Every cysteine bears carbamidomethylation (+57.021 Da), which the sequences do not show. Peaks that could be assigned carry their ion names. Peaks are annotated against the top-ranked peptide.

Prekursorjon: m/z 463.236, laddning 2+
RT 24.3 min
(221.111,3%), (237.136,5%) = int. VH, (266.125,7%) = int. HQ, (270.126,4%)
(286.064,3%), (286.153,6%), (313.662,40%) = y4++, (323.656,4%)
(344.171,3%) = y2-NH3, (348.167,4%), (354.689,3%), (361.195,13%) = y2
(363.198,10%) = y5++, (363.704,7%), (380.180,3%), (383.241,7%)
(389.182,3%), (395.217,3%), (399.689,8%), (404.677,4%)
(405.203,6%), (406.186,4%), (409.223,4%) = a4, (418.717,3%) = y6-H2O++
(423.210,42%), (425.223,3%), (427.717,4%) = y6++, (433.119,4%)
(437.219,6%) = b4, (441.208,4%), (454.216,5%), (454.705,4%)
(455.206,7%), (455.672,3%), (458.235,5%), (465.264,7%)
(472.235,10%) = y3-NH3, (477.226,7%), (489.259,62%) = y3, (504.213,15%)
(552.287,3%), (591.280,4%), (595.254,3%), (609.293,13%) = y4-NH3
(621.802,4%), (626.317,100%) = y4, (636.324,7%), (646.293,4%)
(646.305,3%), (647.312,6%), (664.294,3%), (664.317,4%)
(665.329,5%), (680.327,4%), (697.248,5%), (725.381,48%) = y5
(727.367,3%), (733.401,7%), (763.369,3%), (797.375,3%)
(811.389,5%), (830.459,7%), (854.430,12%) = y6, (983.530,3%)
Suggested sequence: AEVHQWR (confidence 98%)
Molecular formula: C41H60N14O11 | Calculated monoisotopic mass: 924.4566 Da | Explained intensity: 56% | Bond coverage: 5 of 6 | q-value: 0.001 | Observed mass: 924.457 Da | Peptide ends: one end was not made by the enzyme

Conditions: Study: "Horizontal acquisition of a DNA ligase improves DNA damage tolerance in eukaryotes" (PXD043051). The sample analysed here came from Adineta vaga. Sample conditions: material: whole animal soluble protein extract. The protease used was trypsin. Instrument: timsTOF Pro.